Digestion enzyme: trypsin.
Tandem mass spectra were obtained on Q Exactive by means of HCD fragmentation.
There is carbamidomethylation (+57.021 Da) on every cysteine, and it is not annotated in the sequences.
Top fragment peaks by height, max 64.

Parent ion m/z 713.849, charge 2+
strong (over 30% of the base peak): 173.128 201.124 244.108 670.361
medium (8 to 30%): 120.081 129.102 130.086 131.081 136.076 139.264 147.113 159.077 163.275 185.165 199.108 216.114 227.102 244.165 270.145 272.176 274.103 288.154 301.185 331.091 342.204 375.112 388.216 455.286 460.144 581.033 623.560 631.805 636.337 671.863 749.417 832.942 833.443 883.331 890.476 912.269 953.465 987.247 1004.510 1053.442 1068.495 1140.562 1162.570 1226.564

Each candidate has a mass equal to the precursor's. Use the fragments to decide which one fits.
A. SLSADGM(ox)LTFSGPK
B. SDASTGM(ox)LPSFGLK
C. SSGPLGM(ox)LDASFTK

A; SLSADGM(ox)LTFSGPK.

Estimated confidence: very high, 99%
Peak labels: 120.081 immonium F | 129.102 y1-H2O+ | 130.086 y1-NH3+ | 131.081 internal-SA-CO | 147.113 y1+ | 159.077 internal-SA | 173.128 a2+ | 201.124 b2+ | 244.165 y2+ | 270.145 b3-H2O+ | 274.103 internal-SAD | 288.154 b3+ | 301.185 y3+ | 388.216 y4+ | 636.337 y6+ | 749.417 y7+ | 953.465 y9+ | 1068.495 y10+ | 1162.570 y12-CH4SO+ | 1226.564 y12+